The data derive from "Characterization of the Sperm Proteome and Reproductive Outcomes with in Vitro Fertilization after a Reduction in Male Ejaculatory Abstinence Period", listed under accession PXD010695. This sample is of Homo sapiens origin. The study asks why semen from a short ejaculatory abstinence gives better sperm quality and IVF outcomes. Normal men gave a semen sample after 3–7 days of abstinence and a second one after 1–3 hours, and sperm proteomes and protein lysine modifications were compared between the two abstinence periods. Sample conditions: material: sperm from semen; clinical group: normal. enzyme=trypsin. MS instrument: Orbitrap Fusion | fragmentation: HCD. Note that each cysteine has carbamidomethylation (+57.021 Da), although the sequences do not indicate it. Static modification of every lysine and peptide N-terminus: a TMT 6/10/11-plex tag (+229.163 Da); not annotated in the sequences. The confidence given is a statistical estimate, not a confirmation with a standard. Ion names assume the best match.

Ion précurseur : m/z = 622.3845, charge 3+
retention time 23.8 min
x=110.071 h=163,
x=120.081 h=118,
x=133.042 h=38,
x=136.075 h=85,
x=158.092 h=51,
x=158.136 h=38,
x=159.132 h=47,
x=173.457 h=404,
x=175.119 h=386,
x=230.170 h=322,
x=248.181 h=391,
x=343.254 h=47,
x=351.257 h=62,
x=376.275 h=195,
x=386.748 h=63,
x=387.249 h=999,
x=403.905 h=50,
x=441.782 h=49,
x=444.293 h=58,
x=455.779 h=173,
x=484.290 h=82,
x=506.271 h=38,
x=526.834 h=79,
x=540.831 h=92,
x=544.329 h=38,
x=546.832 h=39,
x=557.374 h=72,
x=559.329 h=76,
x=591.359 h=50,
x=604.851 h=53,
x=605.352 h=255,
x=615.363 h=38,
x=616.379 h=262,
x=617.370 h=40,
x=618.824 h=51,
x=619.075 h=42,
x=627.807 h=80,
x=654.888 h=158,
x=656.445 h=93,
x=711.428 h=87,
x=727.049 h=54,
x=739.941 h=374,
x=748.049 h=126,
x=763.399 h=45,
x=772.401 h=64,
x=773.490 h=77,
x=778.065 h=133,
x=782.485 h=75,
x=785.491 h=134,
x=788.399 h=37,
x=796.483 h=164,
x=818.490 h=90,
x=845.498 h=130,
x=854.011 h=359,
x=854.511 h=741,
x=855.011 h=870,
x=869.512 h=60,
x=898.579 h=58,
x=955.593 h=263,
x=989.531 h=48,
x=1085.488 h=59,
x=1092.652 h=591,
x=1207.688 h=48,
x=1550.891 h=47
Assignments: imm(H) 110.071, y1-NH3 158.092, y1 175.119, tag ion 230.170, b3^2 387.249, y4 444.293, b4^2 455.779, b5^2 484.290, b6^2 540.831, y10^2 546.832, y5 557.374, b7^2 605.352, parent-H2O^3 616.379, b8^2 654.888, y6 656.445, b9^2 711.428, b10^2 739.941, b3 773.490, y7 785.491, b11^2 796.483, y8 898.579, y9 955.593, y10 1092.652, y11 1207.688
Peptide: AKDHGLEVLGLVR 99%
Chemical formula: C78[13C]8H147N21[15N]2O22
Mass error: +0.9 ppm
Explained intensity: 49%
Bond coverage: 11 of 12
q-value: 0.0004
Protein: U8 snoRNA-decapping enzyme (NUDT16, Q96DE0)
Protein positions: 130-142
Organism: Homo sapiens
Observed mass: 1864.132 Da